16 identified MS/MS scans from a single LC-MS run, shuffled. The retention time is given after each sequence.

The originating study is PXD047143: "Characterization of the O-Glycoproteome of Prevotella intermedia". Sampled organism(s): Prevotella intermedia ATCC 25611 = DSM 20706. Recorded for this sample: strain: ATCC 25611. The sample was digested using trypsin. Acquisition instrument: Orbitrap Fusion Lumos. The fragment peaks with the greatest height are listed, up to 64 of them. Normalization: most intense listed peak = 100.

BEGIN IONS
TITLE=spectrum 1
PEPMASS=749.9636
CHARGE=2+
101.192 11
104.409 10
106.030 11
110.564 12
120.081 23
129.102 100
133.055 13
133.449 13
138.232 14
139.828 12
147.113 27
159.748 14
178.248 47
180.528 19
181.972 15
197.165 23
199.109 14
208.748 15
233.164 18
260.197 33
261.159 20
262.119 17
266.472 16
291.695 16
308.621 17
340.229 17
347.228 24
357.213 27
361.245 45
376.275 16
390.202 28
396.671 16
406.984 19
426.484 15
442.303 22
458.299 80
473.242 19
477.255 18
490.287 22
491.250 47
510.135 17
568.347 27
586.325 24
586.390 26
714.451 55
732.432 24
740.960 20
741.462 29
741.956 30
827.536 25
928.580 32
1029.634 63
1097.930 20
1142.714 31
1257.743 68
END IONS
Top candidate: KIDITTIGAKPTIK
Chance of being right: 0.99
Explained peaks: 129.102 y(1)-H2O+; 147.113 y(1)+; 260.197 y(2)+; 357.213 b(3)+; 361.245 y(3)+; 458.299 y(4)+; 586.390 y(5)+; 714.451 y(7)+; 740.960 parent-H2O++; 741.462 parent-H2O++ M+1; 827.536 y(8)+; 928.580 y(9)+; 1029.634 y(10)+; 1142.714 y(11)+; 1257.743 y(12)+
RT (min): 28.8

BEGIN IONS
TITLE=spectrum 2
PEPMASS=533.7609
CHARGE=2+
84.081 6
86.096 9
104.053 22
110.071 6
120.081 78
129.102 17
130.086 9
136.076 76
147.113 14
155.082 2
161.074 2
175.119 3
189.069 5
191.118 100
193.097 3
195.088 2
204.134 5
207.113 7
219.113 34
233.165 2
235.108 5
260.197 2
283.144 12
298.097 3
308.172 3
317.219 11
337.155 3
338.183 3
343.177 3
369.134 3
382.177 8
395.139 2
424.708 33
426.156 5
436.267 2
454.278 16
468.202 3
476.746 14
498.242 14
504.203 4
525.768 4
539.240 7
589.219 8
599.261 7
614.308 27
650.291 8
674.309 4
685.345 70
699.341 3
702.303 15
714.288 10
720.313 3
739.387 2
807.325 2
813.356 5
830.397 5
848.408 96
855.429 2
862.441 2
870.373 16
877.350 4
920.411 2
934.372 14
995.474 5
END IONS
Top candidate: AFYAC[Carbamidomethyl]HGLK
Chance of being right: 0.99
Explained peaks: 84.081 K-NH3 immonium; 86.096 L/I immonium; 110.071 H immonium; 120.081 F immonium; 129.102 y(1)-H2O+; 130.086 y(1)-NH3+; 136.076 Y immonium; 147.113 y(1)+; 191.118 a(2)+; 195.088 int. HG; 207.113 int. YA-CO; 219.113 b(2)+; 235.108 int. YA; 260.197 y(2)+; 298.097 int. C[Carbamidomethyl]H; 308.172 int. HGL; 317.219 y(3)+; 343.177 y(6)++; 369.134 int. AC[Carbamidomethyl]H; 382.177 b(3)+; 395.139 int. YAC[Carbamidomethyl]; 424.708 y(7)++; 426.156 int. AC[Carbamidomethyl]HG; 436.267 y(4)-H2O+; 454.278 y(4)+; 468.202 int. C[Carbamidomethyl]HGL; 498.242 y(8)++; 614.308 y(5)+; 685.345 y(6)+; 807.325 b(7)+; 848.408 y(7)+; 920.411 b(8)+; 995.474 y(8)+
Probable co-eluting peptide: MGYDNM[Oxidation]YR, charge 2, m/z 533.21; its peaks: 175.119 y(1)+; 189.069 b(2)+; 338.183 y(2)+; 599.261 y(4)+; 714.288 y(5)+; 877.350 y(6)+; 934.372 y(7)+
RT (min): 23.3

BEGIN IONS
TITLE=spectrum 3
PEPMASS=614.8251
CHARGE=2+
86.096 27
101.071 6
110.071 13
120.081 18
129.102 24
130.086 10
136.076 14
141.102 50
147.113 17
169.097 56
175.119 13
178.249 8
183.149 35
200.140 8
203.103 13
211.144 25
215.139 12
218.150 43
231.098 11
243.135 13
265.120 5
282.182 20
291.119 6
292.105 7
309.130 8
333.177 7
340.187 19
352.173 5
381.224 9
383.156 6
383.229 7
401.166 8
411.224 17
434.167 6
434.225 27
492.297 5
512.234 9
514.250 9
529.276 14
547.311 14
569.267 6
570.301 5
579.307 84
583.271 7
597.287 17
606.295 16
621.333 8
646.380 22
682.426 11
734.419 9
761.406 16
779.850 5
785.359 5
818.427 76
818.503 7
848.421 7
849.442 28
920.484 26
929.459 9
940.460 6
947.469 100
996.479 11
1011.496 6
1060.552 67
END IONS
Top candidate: APLEGDVITDAK
Chance of being right: 0.99
Explained peaks: 86.096 L/I immonium; 129.102 y(1)-H2O+; 130.086 y(1)-NH3+; 141.102 a(2)+; 147.113 y(1)+; 169.097 b(2)+; 183.149 int. PL-CO; 200.140 y(2)-H2O+; 211.144 int. PL; 215.139 int. IT; 218.150 y(2)+; 243.135 int. LE; 282.182 b(3)+; 333.177 y(3)+; 340.187 int. PLE; 383.229 a(4)+; 401.166 int. EGDV; 411.224 b(4)+; 434.225 y(4)+; 512.234 int. PLEGD; 547.311 y(5)+; 570.301 y(11)-H2O++; 579.307 y(11)++; 583.271 b(6)+; 646.380 y(6)+; 761.406 y(7)+; 818.427 y(8)+; 929.459 y(9)-H2O+; 947.469 y(9)+; 1011.496 b(10)+; 1060.552 y(10)+
RT (min): 31.0

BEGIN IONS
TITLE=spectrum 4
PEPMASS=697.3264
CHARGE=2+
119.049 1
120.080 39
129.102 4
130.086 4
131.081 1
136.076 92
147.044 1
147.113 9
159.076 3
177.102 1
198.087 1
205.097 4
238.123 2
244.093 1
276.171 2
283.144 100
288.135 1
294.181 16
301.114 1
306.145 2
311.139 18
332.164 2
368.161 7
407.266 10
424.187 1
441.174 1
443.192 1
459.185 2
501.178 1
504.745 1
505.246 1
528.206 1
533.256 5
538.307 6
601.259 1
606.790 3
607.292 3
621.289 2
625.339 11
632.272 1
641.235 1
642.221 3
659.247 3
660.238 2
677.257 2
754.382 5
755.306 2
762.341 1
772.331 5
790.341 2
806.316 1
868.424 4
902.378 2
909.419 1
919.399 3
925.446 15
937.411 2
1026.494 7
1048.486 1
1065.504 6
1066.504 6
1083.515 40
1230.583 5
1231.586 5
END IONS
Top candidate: YFGTGNESMLFK
Chance of being right: 0.99
Explained peaks: 120.080 F immonium; 129.102 y(1)-H2O+; 130.086 y(1)-NH3+; 131.081 int. GT-CO; 136.076 Y immonium; 147.113 y(1)+; 159.076 int. GT; 177.102 int. FG-CO; 205.097 int. FG; 244.093 int. NE; 276.171 y(2)-H2O+; 283.144 a(2)+; 288.135 int. FGT-H2O; 294.181 y(2)+; 301.114 int. GNE; 306.145 int. FGT; 311.139 b(2)+; 332.164 int. SML; 368.161 b(3)+; 407.266 y(3)+; 504.745 y(9)-H2O++; 505.246 y(9)-H2O++ M+1; 533.256 y(10)-H2O++; 538.307 y(4)+; 606.790 y(11)-H2O++; 607.292 y(11)-H2O++ M+1; 625.339 y(5)+; 754.382 y(6)+; 868.424 y(7)+; 925.446 y(8)+; 1026.494 y(9)+; 1065.504 y(10)-H2O+; 1066.504 y(10)-H2O+ M+1; 1083.515 y(10)+; 1230.583 y(11)+; 1231.586 y(11)+ M+1
RT (min): 40.3

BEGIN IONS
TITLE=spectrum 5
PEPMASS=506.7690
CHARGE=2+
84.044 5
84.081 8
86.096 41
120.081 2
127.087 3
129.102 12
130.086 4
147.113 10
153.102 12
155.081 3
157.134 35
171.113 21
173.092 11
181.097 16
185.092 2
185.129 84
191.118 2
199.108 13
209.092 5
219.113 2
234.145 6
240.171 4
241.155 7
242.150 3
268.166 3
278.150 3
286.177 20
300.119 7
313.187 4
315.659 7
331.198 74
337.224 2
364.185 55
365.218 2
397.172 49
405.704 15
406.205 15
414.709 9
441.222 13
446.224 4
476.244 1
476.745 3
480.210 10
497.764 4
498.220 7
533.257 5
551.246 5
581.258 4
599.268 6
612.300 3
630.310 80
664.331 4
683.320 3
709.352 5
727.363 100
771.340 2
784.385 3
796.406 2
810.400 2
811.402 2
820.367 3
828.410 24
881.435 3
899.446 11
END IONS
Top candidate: IATPPSDPSK
Chance of being right: 0.99
Explained peaks: 84.081 K-NH3 immonium; 86.096 L/I immonium; 129.102 y(1)-H2O+; 130.086 y(1)-NH3+; 147.113 y(1)+; 155.081 int. AT-H2O; 157.134 a(2)+; 171.113 int. TP-CO; 173.092 int. AT; 181.097 int. TP-H2O; 185.092 int. PS; 185.129 b(2)+; 199.108 int. TP; 234.145 y(2)+; 268.166 b(3)-H2O+; 286.177 b(3)+; 300.119 int. PSD; 313.187 y(3)-H2O+; 315.659 y(6)++; 331.198 y(3)+; 364.185 y(7)++; 365.218 b(4)-H2O+; 397.172 int. PPSD; 405.704 y(8)-H2O++; 406.205 y(8)-H2O++ M+1; 414.709 y(8)++; 441.222 y(9)-H2O++; 446.224 y(4)+; 497.764 parent-H2O++; 533.257 y(5)+; 581.258 int. PPSDPS; 612.300 y(6)-H2O+; 630.310 y(6)+; 664.331 b(7)-H2O+; 709.352 y(7)-H2O+; 727.363 y(7)+; 810.400 y(8)-H2O+; 811.402 y(8)-H2O+ M+1; 828.410 y(8)+; 881.435 y(9)-H2O+; 899.446 y(9)+
RT (min): 20.9

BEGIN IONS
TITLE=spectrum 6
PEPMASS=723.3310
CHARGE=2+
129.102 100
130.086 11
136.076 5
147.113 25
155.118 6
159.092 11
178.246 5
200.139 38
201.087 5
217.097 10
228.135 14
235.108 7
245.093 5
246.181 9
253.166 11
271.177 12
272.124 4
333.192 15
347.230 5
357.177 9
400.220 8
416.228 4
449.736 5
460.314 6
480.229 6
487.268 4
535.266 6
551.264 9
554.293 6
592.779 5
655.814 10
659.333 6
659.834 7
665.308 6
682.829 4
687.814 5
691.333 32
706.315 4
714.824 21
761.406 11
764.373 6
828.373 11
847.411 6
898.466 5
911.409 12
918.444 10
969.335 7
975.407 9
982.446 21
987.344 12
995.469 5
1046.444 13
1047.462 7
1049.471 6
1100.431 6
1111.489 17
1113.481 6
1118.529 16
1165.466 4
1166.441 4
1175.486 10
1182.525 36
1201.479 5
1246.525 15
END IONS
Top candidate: AKAEAM[Oxidation]YNAM[Oxidation]WK
Chance of being right: 0.99
Explained peaks: 129.102 y(1)-H2O+; 130.086 y(1)-NH3+; 136.076 Y immonium; 147.113 y(1)+; 159.092 W immonium; 200.139 b(2)+; 253.166 b(3)-H2O+; 271.177 b(3)+; 272.124 int. AEA; 333.192 y(2)+; 400.220 b(4)+; 416.228 y(3)-CH4SO+; 480.229 y(3)+; 487.268 y(4)-CH4SO+; 551.264 y(4)+; 554.293 b(6)-CH4SO+; 655.814 y(11)-CH4SO++; 665.308 y(5)+; 687.814 y(11)++; 691.333 parent-CH4SO++; 714.824 parent-NH3++; 764.373 y(6)-CH4SO+; 828.373 y(6)+; 911.409 y(7)-CH4SO+; 975.407 y(7)+; 982.446 y(8)-CH4SO+; 1046.444 y(8)+; 1049.471 b(10)-CH4SO+; 1111.489 y(9)-CH4SO+; 1113.481 b(10)+; 1175.486 y(9)+; 1182.525 y(10)-CH4SO+; 1246.525 y(10)+
RT (min): 22.4

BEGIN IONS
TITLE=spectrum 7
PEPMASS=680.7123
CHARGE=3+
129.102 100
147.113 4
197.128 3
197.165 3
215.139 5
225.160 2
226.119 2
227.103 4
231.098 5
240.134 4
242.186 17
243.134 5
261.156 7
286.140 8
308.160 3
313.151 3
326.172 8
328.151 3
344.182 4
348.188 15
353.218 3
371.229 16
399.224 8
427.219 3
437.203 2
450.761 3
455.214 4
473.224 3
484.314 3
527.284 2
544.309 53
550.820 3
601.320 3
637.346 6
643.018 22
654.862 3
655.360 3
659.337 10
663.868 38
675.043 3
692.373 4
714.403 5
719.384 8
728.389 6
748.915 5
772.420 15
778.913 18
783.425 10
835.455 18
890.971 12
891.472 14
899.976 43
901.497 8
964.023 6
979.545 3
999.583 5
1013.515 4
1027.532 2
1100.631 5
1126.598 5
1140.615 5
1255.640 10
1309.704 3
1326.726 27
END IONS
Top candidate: IKELTEPETVKLDPVSNK
Chance of being right: 0.99
Explained peaks: 129.102 y(1)-H2O+; 147.113 y(1)+; 197.128 int. PV; 215.139 int. LT; 225.160 b(2)-NH3+; 227.103 int. EP; 231.098 int. TE; 242.186 b(2)+; 243.134 int. EL; 261.156 y(2)+; 326.172 int. LDP; 328.151 int. TEP; 344.182 int. ELT; 348.188 y(3)+; 353.218 b(3)-H2O+; 371.229 b(3)+; 427.219 int. PETV; 450.761 y(8)++; 473.224 int. ELTE; 484.314 b(4)+; 527.284 y(5)-NH3+; 544.309 y(5)+; 550.820 y(10)++; 643.018 y(17)+++; 654.862 y(12)-H2O++; 655.360 y(12)-NH3++; 659.337 y(6)+; 663.868 y(12)++; 675.043 parent-NH3+++; 714.403 b(6)+; 719.384 y(13)-H2O++; 728.389 y(13)++; 748.915 b(13)++; 772.420 y(7)+; 778.913 y(14)++; 835.455 y(15)++; 890.971 y(16)-H2O++; 891.472 y(16)-H2O++ M+1; 899.976 y(16)++; 964.023 y(17)++; 999.583 y(9)+; 1100.631 y(10)+; 1140.615 b(10)+; 1309.704 y(12)-NH3+; 1326.726 y(12)+
RT (min): 30.1

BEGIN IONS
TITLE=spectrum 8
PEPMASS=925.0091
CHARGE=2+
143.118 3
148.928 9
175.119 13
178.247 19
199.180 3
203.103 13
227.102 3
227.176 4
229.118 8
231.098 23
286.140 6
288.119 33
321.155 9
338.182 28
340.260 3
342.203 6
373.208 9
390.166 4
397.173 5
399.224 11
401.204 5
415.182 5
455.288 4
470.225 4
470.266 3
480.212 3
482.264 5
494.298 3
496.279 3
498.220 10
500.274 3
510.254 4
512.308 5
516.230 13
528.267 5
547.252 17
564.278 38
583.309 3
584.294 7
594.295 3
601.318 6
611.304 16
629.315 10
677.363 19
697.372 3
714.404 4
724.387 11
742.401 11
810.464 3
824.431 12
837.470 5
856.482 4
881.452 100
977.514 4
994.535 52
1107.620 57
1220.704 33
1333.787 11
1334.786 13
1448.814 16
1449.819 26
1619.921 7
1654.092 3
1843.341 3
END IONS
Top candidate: TEGIDLLLLGFLPEYR
Chance of being right: 0.99
Explained peaks: 175.119 y(1)+; 199.180 int. LL-CO; 203.103 a(2)+; 227.102 int. PE; 227.176 int. LL; 229.118 int. ID; 231.098 b(2)+; 286.140 int. GID; 288.119 b(3)+; 321.155 y(2)-NH3+; 338.182 y(2)+; 340.260 int. LLL; 342.203 int. IDL; 373.208 a(4)+; 390.166 int. PEY; 399.224 int. GIDL; 401.204 b(4)+; 415.182 int. EGID; 455.288 int. IDLL; 498.220 b(5)-H2O+; 516.230 b(5)+; 547.252 y(4)-NH3+; 564.278 y(4)+; 601.318 a(6)+; 611.304 b(6)-H2O+; 629.315 b(6)+; 677.363 y(5)+; 714.404 a(7)+; 724.387 b(7)-H2O+; 742.401 b(7)+; 824.431 y(6)+; 837.470 b(8)-H2O+; 881.452 y(7)+; 977.514 y(8)-NH3+; 994.535 y(8)+; 1107.620 y(9)+; 1220.704 y(10)+; 1333.787 y(11)+; 1334.786 y(11)+ M+1; 1448.814 y(12)+; 1449.819 y(12)+ M+1
RT (min): 64.9

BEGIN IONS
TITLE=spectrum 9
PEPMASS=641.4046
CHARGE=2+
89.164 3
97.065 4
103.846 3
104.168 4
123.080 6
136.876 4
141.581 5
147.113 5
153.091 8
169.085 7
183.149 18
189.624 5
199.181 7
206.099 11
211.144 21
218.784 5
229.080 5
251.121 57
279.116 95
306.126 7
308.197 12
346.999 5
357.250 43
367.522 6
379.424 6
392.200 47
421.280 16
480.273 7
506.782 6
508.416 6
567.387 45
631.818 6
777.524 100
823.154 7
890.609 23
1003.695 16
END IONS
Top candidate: MFIIPIPIPLK
Chance of being right: 0.99
Explained peaks: 147.113 y(1)+; 183.149 int. IP-CO; 211.144 int. IP; 251.121 a(2)+; 279.116 b(2)+; 308.197 int. PIP; 357.250 y(3)+; 392.200 b(3)+; 421.280 int. IPIP; 567.387 y(5)+; 777.524 y(7)+; 890.609 y(8)+; 1003.695 y(9)+
RT (min): 59.3

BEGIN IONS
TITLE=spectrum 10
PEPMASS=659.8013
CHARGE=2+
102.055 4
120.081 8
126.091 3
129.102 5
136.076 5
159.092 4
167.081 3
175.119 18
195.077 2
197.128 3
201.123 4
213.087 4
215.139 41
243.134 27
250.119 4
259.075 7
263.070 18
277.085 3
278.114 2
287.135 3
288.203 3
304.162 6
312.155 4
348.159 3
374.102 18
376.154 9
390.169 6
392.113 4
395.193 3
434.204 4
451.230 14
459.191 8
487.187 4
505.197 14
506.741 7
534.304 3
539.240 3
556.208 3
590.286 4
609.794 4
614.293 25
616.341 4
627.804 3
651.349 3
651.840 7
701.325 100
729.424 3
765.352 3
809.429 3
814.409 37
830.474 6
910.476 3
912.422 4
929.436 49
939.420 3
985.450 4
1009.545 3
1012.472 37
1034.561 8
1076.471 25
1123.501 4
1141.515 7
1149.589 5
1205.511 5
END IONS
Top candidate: LEM[Oxidation]DISYFER
Chance of being right: 0.99
Explained peaks: 102.055 E immonium; 120.081 F immonium; 136.076 Y immonium; 175.119 y(1)+; 201.123 int. IS; 215.139 a(2)+; 243.134 b(2)+; 259.075 int. EM[Oxidation]-H2O; 263.070 int. M[Oxidation]D; 277.085 int. EM[Oxidation]; 287.135 y(2)-NH3+; 304.162 y(2)+; 374.102 int. EM[Oxidation]D-H2O; 376.154 int. M[Oxidation]DI; 390.169 b(3)+; 392.113 int. EM[Oxidation]D; 434.204 y(3)-NH3+; 451.230 y(3)+; 487.187 b(4)-H2O+; 505.197 b(4)+; 614.293 y(4)+; 627.804 parent-CH4SO++; 701.325 y(5)+; 814.409 y(6)+; 929.436 y(7)+; 1012.472 y(8)-CH4SO+; 1076.471 y(8)+; 1141.515 y(9)-CH4SO+; 1205.511 y(9)+
RT (min): 36.9

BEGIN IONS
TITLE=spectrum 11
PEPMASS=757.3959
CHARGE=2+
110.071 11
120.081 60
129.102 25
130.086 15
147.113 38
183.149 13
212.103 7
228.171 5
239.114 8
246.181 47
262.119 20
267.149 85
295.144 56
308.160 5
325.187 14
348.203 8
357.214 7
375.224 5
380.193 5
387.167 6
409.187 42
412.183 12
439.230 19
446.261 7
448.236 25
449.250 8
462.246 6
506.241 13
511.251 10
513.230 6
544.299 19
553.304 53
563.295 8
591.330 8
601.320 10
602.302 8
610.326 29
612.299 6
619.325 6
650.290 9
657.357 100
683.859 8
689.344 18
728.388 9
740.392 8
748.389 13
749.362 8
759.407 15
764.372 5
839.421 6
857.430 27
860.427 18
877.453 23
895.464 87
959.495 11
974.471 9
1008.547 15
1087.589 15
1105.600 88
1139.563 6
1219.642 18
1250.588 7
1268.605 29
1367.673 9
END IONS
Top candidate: FFNPIHTPNAEVK
Chance of being right: 0.99
Explained peaks: 110.071 H immonium; 120.081 F immonium; 129.102 y(1)-H2O+; 130.086 y(1)-NH3+; 147.113 y(1)+; 212.103 int. NP; 228.171 y(2)-H2O+; 239.114 int. HT; 246.181 y(2)+; 262.119 int. FN; 267.149 a(2)+; 295.144 b(2)+; 325.187 int. NPI; 348.203 int. PIH; 357.214 y(3)-H2O+; 375.224 y(3)+; 409.187 b(3)+; 412.183 int. PNAE; 439.230 y(8)-H2O++; 446.261 y(4)+; 448.236 y(8)++; 449.250 int. PIHT; 462.246 int. NPIH; 506.241 b(4)+; 511.251 int. PNAEV; 544.299 y(10)-H2O++; 553.304 y(10)++; 591.330 a(5)+; 601.320 b(5)-H2O+; 602.302 b(5)-NH3+; 610.326 y(11)++; 619.325 b(5)+; 657.357 y(6)+; 683.859 y(12)++; 740.392 y(7)-H2O+; 748.389 parent-H2O++; 839.421 b(7)-H2O+; 857.430 b(7)+; 877.453 y(8)-H2O+; 895.464 y(8)+; 1008.547 y(9)+; 1087.589 y(10)-H2O+; 1105.600 y(10)+; 1139.563 b(10)+; 1219.642 y(11)+; 1250.588 b(11)-H2O+; 1268.605 b(11)+; 1367.673 b(12)+
RT (min): 32.0

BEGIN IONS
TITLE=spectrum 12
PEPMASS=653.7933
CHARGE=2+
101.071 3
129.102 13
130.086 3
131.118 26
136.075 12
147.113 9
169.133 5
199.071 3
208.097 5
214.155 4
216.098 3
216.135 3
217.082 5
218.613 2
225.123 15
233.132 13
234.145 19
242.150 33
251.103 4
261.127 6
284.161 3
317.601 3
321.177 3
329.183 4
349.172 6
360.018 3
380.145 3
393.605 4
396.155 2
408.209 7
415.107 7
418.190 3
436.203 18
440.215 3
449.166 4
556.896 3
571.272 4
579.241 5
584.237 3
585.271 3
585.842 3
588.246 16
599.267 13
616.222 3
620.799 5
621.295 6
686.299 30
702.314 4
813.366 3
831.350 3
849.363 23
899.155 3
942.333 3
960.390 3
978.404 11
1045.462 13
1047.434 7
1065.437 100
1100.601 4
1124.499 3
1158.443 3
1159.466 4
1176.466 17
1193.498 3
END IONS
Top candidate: IQSEYSYSDSK
Chance of being right: 0.99
Explained peaks: 101.071 Q immonium; 129.102 y(1)-H2O+; 130.086 y(1)-NH3+; 136.075 Y immonium; 147.113 y(1)+; 199.071 int. SE-H2O; 214.155 a(2)+; 216.098 int. QS; 216.135 y(2)-H2O+; 217.082 int. SE; 225.123 b(2)-NH3+; 234.145 y(2)+; 242.150 b(2)+; 251.103 int. YS; 329.183 b(3)+; 349.172 y(3)+; 380.145 int. SEY; 418.190 y(4)-H2O+; 436.203 y(4)+; 440.215 b(4)-H2O+; 588.246 y(10)-H2O++; 599.267 y(5)+; 686.299 y(6)+; 831.350 y(7)-H2O+; 849.363 y(7)+; 960.390 y(8)-H2O+; 978.404 y(8)+; 1047.434 y(9)-H2O+; 1065.437 y(9)+; 1176.466 y(10)-NH3+; 1193.498 y(10)+
Probable co-eluting peptide: M[Oxidation]LSQQMYSSSK, charge 2, m/z 653.29; its peaks: 261.127 b(2)+; 321.177 y(3)+; 408.209 y(4)+; 571.272 y(5)+; 702.314 y(6)+; 1045.462 y(9)+
RT (min): 23.0

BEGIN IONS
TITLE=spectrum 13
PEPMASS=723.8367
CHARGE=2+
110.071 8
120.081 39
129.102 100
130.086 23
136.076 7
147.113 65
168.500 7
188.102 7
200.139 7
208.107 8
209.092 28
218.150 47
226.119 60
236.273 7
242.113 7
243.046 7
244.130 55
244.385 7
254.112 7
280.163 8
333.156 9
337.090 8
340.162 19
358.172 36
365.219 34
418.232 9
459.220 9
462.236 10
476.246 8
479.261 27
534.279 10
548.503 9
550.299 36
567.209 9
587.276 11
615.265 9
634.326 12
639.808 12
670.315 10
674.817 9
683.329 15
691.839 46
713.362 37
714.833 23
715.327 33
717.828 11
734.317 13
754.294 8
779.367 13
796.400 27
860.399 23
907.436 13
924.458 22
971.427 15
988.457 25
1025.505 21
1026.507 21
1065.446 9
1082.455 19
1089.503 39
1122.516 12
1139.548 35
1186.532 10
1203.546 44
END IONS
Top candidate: DKNTQM[Oxidation]YANFAK
Chance of being right: 0.99
Explained peaks: 120.081 F immonium; 129.102 y(1)-H2O+; 130.086 y(1)-NH3+; 136.076 Y immonium; 147.113 y(1)+; 200.139 y(2)-H2O+; 218.150 y(2)+; 226.119 b(2)-H2O+; 244.130 b(2)+; 333.156 int. ANF; 340.162 b(3)-H2O+; 358.172 b(3)+; 365.219 y(3)+; 459.220 b(4)+; 462.236 y(4)-NH3+; 479.261 y(4)+; 550.299 y(5)+; 587.276 b(5)+; 615.265 b(10)++; 670.315 b(6)-CH4SO+; 691.839 parent-CH4SO++; 713.362 y(6)+; 714.833 parent-H2O++; 715.327 parent-NH3++; 734.317 b(6)+; 796.400 y(7)-CH4SO+; 860.399 y(7)+; 924.458 y(8)-CH4SO+; 971.427 y(8)-NH3+; 988.457 y(8)+; 1025.505 y(9)-CH4SO+; 1026.507 y(9)-CH4SO+ M+1; 1082.455 b(9)+; 1089.503 y(9)+; 1139.548 y(10)-CH4SO+; 1203.546 y(10)+
RT (min): 23.8

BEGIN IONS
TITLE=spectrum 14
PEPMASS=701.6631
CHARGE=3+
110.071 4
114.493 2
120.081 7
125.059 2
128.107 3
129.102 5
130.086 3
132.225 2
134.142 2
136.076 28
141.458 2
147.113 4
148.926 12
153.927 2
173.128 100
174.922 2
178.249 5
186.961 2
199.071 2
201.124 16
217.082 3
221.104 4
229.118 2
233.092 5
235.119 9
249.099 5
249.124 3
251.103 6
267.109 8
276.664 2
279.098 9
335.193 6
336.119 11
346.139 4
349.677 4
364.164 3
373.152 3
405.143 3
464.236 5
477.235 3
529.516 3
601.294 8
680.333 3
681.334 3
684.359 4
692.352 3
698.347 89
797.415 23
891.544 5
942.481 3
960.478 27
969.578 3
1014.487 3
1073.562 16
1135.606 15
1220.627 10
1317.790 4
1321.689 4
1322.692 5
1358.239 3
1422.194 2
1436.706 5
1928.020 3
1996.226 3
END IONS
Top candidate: SIYDGMDTFLYVPHETSK
Chance of being right: 0.99
Explained peaks: 110.071 H immonium; 120.081 F immonium; 129.102 y(1)-H2O+; 130.086 y(1)-NH3+; 136.076 Y immonium; 147.113 y(1)+; 173.128 a(2)+; 199.071 int. DT-H2O; 201.124 b(2)+; 217.082 int. DT; 235.119 int. PH; 249.099 int. HE-H2O; 249.124 int. TF; 251.103 int. YD-CO; 267.109 int. HE; 279.098 int. YD; 335.193 y(3)+; 336.119 int. YDG; 349.677 y(6)++; 364.164 int. PHE; 405.143 int. GMDT; 464.236 y(4)+; 477.235 int. DTFL; 601.294 y(5)+; 680.333 y(6)-H2O+; 698.347 y(6)+; 797.415 y(7)+; 960.478 y(8)+; 1073.562 y(9)+; 1220.627 y(10)+; 1321.689 y(11)+; 1322.692 y(11)+ M+1; 1436.706 y(12)+
RT (min): 45.6

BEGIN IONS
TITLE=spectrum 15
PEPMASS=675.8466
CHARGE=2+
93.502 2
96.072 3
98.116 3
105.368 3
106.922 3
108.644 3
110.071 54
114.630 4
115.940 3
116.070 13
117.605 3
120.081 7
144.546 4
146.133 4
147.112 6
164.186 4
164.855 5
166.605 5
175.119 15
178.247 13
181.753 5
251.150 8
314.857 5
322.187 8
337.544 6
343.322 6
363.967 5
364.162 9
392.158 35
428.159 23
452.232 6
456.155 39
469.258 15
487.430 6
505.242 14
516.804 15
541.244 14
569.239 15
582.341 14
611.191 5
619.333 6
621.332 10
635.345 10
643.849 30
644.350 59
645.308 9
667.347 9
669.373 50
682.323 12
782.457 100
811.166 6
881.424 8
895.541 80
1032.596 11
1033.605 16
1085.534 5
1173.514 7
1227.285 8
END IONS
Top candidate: [Acetyl]-M[Oxidation]EHLLSLFFR
Chance of being right: 0.99
Explained peaks: 110.071 H immonium; 120.081 F immonium; 175.119 y(1)+; 251.150 int. HL; 322.187 y(2)+; 392.158 b(3)-CH4SO+; 428.159 a(3)+; 452.232 y(3)-NH3+; 456.155 b(3)+; 469.258 y(3)+; 505.242 b(4)-CH4SO+; 516.804 y(8)++; 541.244 a(4)+; 569.239 b(4)+; 582.341 y(4)+; 643.849 parent-CH4SO++; 669.373 y(5)+; 682.323 b(5)+; 782.457 y(6)+; 895.541 y(7)+; 1032.596 y(8)+
RT (min): 55.7

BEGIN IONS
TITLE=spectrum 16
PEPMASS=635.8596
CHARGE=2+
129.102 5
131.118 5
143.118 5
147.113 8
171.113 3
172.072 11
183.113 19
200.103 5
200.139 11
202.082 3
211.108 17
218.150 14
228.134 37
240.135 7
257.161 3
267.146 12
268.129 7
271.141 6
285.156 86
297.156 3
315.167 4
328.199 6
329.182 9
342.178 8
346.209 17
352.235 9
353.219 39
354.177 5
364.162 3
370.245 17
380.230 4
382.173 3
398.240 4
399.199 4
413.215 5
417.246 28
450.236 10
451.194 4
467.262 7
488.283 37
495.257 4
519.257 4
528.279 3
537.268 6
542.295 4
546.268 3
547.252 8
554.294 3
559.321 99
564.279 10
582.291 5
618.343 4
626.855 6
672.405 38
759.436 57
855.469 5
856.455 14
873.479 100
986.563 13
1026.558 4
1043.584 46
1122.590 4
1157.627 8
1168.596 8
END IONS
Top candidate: LNGLNSIAAAQAK
Chance of being right: 0.99
Explained peaks: 129.102 y(1)-H2O+; 143.118 int. GL-CO; 147.113 y(1)+; 171.113 int. GL; 172.072 int. NG; 200.103 int. AQ; 200.139 a(2)+; 202.082 int. NS; 211.108 b(2)-NH3+; 218.150 y(2)+; 228.134 b(2)+; 257.161 a(3)+; 267.146 b(3)-H2O+; 268.129 b(3)-NH3+; 271.141 int. AAQ; 285.156 b(3)+; 297.156 int. LNS-H2O; 315.167 int. LNS; 328.199 y(3)-H2O+; 329.182 y(3)-NH3+; 342.178 int. AAAQ; 346.209 y(3)+; 370.245 a(4)+; 380.230 b(4)-H2O+; 398.240 b(4)+; 399.199 int. NGLN; 417.246 y(4)+; 488.283 y(5)+; 495.257 b(5)-NH3+; 542.295 y(6)-NH3+; 559.321 y(6)+; 582.291 b(6)-NH3+; 626.855 parent-H2O++; 672.405 y(7)+; 759.436 y(8)+; 855.469 y(9)-H2O+; 856.455 y(9)-NH3+; 873.479 y(9)+; 986.563 y(10)+; 1026.558 y(11)-NH3+; 1043.584 y(11)+; 1157.627 y(12)+
RT (min): 30.2